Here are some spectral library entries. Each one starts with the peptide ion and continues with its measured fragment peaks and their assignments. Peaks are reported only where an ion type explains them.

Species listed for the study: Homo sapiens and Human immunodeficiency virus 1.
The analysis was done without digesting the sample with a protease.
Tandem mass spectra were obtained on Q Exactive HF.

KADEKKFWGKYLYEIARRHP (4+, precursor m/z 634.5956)
200.140 / 1.5 (b2+), 297.156 / 1.5 (b3-H2O+), 700.398 / 1.9 (b6+), 749.454 / 1.7 (y6+), 1317.706 / 5.6 (y10+)
1445.803 / 3.5 (y11+), 1502.824 / 11.4 (y12+), 1688.906 / 9.0 (y13+), 1835.973 / 10.8 (y14+), 1964.069 / 3.8 (y15+)
2092.158 / 5.1 (y16+), 2221.207 / 7.0 (y17+), 2336.231 / 13.6 (y18+), 2407.269 / 34.6 (y19+), 2420.292 / 9.2 (b19+)
2535.363 / 100.0 (parent+)
Estimated confidence: very high

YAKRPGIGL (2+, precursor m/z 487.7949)
70.065 / 26.2 (immonium P), 84.081 / 27.5 (immonium K-NH3), 86.097 / 24.0 (immonium L/I), 132.102 / 7.2 (y1+), 136.076 / 46.3 (immonium Y)
171.113 / 7.1 (y2-H2O+), 189.123 / 10.2 (y2+), 207.113 / 26.7 (a2+), 235.108 / 9.2 (b2+), 456.281 / 9.2 (y5+)
519.304 / 8.1 (b4+), 612.383 / 10.2 (y6+), 740.477 / 35.8 (y7+), 758.467 / 14.0 (a7+), 786.461 / 10.1 (b7+)
811.514 / 28.0 (y8+), 843.483 / 5.2 (b8+), 974.577 / 100.0 (parent+)
Estimated confidence: very high